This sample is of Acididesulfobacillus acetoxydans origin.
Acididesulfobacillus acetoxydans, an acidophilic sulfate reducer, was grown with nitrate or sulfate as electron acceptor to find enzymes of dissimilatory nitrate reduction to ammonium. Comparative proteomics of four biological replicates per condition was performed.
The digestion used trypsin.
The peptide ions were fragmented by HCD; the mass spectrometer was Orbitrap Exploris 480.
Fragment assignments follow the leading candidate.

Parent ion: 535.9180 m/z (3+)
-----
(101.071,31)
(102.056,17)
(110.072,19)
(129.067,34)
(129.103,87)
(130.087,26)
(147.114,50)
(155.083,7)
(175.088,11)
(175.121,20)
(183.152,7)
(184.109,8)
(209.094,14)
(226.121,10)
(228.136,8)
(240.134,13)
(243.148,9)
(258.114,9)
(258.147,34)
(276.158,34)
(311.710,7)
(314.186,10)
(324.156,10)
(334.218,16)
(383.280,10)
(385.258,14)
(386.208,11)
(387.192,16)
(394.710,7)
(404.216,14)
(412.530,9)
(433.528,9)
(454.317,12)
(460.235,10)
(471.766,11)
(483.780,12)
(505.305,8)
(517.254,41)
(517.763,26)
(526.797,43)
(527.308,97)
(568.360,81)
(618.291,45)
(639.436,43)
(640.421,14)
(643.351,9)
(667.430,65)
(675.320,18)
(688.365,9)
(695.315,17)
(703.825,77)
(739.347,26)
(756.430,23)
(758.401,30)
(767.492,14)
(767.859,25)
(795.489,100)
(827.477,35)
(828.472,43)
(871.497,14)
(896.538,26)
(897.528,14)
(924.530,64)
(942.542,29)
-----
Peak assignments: 175.121 (y1+ +R), 394.710 (y7++), 618.291 (y10++ +WNM[+15.9949]), 675.320 (y11++ +N), 703.825 (y12++ +G), 739.347 (y13++ +A), 767.859 (y14++ +G), 129.067 (b2+ +AG), 695.315 (y12-NH3++), 101.071 (a2+)
Best candidate: AGAGNWNM[+15.9949]NGTQGRR (leaning); or AGAGNW[+15.9949]NMNGTQGRR (doubtful)
Same sequence; the site is what is uncertain.
From protein: CRISPR type III-associated RAMP protein Cmr6 (DEACI_0428, A0A8S0X0X0)
Organism: Acididesulfobacillus acetoxydans
Likely co-fragmented peptide: RLLANVQEK, 2+, precursor 535.82. Ions: 147.114 (y1+), 276.158 (y2+), 383.280 (b3+), 404.216 (y3+), 454.317 (b4+), 568.360 (b5+), 667.430 (b6+), 688.365 (y6+), 795.489 (b7+), 924.530 (b8+)